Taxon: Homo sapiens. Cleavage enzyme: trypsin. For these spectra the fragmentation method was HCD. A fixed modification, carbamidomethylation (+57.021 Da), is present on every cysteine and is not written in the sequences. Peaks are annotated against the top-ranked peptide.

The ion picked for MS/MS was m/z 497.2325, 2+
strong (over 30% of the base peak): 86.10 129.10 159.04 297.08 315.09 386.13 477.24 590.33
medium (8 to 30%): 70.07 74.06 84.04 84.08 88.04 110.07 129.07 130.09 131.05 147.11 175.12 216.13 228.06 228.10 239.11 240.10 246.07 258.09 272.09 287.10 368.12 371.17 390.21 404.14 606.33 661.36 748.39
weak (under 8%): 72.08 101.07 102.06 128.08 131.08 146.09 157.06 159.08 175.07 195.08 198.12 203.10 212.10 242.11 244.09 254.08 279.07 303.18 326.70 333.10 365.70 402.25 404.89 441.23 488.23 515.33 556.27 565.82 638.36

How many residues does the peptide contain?
It contains 9 residues.

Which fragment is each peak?
84.04 → immonium Q-17
86.10 → immonium L/I
88.04 → immonium D
101.07 → immonium Q
131.05 → a1
131.08 → SA-28 internal
157.06 → SS-18 internal
159.04 → b1
159.08 → SA internal
175.07 → SS internal
175.12 → y1
228.06 → b2-18
246.07 → b2
303.18 → y2
315.09 → b3-18
333.10 → b3
365.70 → y7-18^2
386.13 → b4-18
390.21 → y3
404.14 → b4
477.24 → y4
488.23 → parent-18^2
590.33 → y5
661.36 → y6
748.39 → y7

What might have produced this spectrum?
[+43.0058]-DSSALSSQR 99%

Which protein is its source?
Transcription cofactor vestigial-like protein 3 (VGLL3, A8MV65), residues 135 to 143.

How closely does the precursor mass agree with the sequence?
The deviation from the calculated m/z of 497.2334 is -1.9 ppm.